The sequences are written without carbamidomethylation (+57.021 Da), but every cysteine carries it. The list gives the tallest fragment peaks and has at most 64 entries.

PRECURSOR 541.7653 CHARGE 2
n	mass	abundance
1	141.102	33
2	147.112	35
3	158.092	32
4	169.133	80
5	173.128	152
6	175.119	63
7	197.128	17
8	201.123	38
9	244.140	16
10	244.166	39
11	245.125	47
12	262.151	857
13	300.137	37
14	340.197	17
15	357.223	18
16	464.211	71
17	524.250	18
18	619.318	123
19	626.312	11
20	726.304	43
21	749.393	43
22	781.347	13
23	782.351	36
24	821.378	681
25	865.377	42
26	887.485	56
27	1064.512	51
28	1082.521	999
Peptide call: SIRFDSDSR
Certainty: 0.99
Modified residues: none | Molecular formula: C44H71N15O17 | Precursor mass error: +0.7 ppm | Matched intensity: 87% | Bonds covered: 5 of 8 | Precursor neutral mass: 1081.516 Da | Termini: one end was not made by the enzyme | Stretches of unproven order: S1-I2, F4-D5, S6-D7
Peaks accounted for:
- y1, 175.12
- y2, 262.15
- y4, 464.21
- y6, 726.30
- b2, 201.12
- b3, 357.22
- b5, 619.32
- b7, 821.38
- y1-NH3, 158.09
- y2-H2O, 244.14
- y2-NH3, 245.13
- y7-NH3, 865.38
- b3-NH3, 340.20
- a2, 173.13
- precursor, 1082.52

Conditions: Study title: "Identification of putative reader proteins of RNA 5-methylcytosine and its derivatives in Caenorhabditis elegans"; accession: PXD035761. The analysed material came from Caenorhabditis elegans. The sample: material: whole worm lysate, RNA bait pulldown; time: gravid adult; medium: NGM plates with E. coli HB101. Protein digestion was performed with trypsin. The spectra were recorded on Q Exactive. Processing: isotope clusters collapsed and converted to charge 1; other peaks left as measured.